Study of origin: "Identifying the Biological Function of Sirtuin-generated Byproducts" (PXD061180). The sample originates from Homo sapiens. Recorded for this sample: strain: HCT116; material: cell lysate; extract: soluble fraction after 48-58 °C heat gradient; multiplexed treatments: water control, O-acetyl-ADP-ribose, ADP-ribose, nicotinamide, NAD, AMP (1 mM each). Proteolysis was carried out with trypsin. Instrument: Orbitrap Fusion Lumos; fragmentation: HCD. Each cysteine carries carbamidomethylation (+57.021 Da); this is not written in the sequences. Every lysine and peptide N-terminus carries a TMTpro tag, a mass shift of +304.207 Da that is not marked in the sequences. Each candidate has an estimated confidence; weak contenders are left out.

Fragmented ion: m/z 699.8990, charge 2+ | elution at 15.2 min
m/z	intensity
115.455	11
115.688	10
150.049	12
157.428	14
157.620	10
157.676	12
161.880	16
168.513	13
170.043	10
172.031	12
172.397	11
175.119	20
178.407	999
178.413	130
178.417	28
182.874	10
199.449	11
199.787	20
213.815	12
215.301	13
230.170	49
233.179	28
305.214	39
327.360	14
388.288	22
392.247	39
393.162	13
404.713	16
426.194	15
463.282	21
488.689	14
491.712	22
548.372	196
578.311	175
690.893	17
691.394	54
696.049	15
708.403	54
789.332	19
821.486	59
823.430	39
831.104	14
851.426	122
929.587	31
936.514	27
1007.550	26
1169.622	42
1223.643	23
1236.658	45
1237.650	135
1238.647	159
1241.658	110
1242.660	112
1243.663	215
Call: SADLCPK
Confidence: 0.50
Other candidates: SADCLPK (confidence 0.25); anything else (confidence 0.25)
The order of two neighbouring residues is in doubt.
Peak annotations (best match): 548.37 y2; 708.40 y3; 821.49 y4; 936.51 y5; 1007.55 y6; 392.25 b1; 463.28 b2; 578.31 b3; 691.39 b4; 851.43 b5; 823.43 a5; 690.89 parent-H2O²⁺; 305.21 whole tag